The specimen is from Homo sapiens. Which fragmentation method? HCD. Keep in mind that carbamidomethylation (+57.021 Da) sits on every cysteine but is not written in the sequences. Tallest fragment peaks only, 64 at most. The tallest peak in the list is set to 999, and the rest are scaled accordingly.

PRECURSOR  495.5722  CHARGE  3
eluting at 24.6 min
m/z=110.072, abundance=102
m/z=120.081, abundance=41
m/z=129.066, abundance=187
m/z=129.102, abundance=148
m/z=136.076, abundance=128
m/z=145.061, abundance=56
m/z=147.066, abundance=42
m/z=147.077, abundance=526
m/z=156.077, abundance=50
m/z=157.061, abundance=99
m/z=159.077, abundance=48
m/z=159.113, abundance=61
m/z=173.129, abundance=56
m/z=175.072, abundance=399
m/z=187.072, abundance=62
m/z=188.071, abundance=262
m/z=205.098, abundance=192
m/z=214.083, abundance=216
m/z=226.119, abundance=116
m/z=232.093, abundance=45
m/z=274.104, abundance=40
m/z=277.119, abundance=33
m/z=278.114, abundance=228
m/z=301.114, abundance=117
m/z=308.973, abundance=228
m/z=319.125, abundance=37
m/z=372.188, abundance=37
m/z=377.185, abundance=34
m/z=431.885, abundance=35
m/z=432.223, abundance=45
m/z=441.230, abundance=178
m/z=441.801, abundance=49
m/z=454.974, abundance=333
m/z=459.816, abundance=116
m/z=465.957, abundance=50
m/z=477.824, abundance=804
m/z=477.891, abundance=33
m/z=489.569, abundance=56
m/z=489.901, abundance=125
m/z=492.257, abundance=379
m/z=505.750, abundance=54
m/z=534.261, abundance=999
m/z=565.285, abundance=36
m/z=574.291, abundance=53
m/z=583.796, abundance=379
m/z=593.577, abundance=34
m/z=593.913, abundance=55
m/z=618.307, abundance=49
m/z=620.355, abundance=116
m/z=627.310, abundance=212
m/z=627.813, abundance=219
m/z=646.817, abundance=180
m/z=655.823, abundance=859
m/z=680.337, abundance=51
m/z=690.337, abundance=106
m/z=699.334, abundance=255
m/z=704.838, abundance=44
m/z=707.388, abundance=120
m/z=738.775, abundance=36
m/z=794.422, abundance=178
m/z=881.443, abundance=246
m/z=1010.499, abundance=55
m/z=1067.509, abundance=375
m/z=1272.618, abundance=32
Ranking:
1. SSGSVGESSSKGPRY - very high
Modified residues: none
Chemical formula: C60H97N19O25
Error: +3.0 ppm
Explained intensity: 66%
Bond coverage: 11 of 14
Source protein: Keratin, type I cytoskeletal 10 (KRT10, P13645)
Fragment assignments: 136.076: Y immonium; 145.061: internal SG; 147.077: a2; 157.061: b2-H2O; 159.077: internal GE-CO; 175.072: b2; 187.072: internal GE; 214.083: b3-H2O; 232.093: b3; 274.104: internal GES; 301.114: b4-H2O; 319.125: b4; 432.223: y8-H2O++; 441.230: y8++; 489.569: prec-H2O+++; 489.901: prec-NH3+++; 492.257: y4; 505.750: y9++; 534.261: y10++; 583.796: y11++; 618.307: y12-H2O++; 620.355: y5; 627.310: y12++; 627.813: y12++ 13C; 646.817: y13-H2O++; 655.823: y13++; 690.337: y14-H2O++; 699.334: y14++; 707.388: y6; 794.422: y7; 881.443: y8; 1010.499: y9; 1067.509: y10